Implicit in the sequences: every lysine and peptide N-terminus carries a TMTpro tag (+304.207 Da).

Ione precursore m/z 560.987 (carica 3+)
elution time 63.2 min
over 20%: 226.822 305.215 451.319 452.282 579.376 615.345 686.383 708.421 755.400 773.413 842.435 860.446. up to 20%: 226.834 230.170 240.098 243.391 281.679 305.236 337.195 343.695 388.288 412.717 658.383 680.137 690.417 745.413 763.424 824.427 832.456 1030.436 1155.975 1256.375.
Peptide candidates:
1. FYASSIEQK (very high, 99%)
Modifications: only the fixed ones | Elemental formula: C65[13C]14H123N13[15N]4O22 | Calculated mass: 1679.9380 Da | Bonds covered: 8 of 8 | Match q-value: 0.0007 | Species: Bdellovibrio bacteriovorus | Precursor neutral mass: 1679.939 Da | Order not shown by the fragments: none
Peak annotations: b2 = 615.345; y1 = 451.319; b1 = 452.282; b5-H2O = 842.435; y2 = 579.376; y3 = 708.421; b3 = 686.383; b5 = 860.446; b4-H2O = 755.400; b4 = 773.413; cleaved tag = 305.215; y2-NH3 2+ = 281.679; a3 = 658.383; a5 = 832.456

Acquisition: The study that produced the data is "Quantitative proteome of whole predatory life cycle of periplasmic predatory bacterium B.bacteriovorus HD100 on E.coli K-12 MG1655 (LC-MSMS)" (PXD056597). The sample was prepared from Bdellovibrio bacteriovorus HD100. Sample conditions: strain: HD100 and K-12 MG1655; material: cell pellet; genotype: wild type; medium: Ca/HEPES buffer. Protein digestion was performed with trypsin. The peptides were measured on Orbitrap Fusion Lumos.